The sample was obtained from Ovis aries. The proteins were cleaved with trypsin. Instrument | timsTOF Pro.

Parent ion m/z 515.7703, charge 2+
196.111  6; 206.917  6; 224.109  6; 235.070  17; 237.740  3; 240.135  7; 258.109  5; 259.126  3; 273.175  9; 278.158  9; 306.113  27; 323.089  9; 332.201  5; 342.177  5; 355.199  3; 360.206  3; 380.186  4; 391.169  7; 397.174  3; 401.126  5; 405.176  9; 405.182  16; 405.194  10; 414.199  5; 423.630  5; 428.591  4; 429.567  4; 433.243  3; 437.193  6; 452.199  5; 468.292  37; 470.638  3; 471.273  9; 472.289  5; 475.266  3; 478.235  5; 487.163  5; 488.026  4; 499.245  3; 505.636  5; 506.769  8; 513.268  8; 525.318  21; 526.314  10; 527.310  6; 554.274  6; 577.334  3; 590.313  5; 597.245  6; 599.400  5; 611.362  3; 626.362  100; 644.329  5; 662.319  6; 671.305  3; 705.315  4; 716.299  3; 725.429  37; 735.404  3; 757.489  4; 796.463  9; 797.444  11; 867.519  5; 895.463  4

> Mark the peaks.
{"468.292": "y4", "525.318": "y5", "626.362": "y6", "725.429": "y7", "796.463": "y8", "235.070": "b2", "306.113": "b3", "405.182": "b4", "433.243": "y9-H2O²⁺", "506.769": "precursor-H2O²⁺", "355.199": "int. VTGP"}

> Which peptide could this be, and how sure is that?
* M(+15.99)SAVTGPVPR (confident, 99%)

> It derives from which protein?
Fibrinogen alpha chain (JEQ12_007053, A0A835ZZ97), residues 255 to 264 (not unique: other genes encoding it, 1).

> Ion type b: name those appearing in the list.
b2, b3 and b4.

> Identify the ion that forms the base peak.
Ion: y6. m/z: 626.362. Corresponds to the last 6 residues (TGPVPR), charge 1+.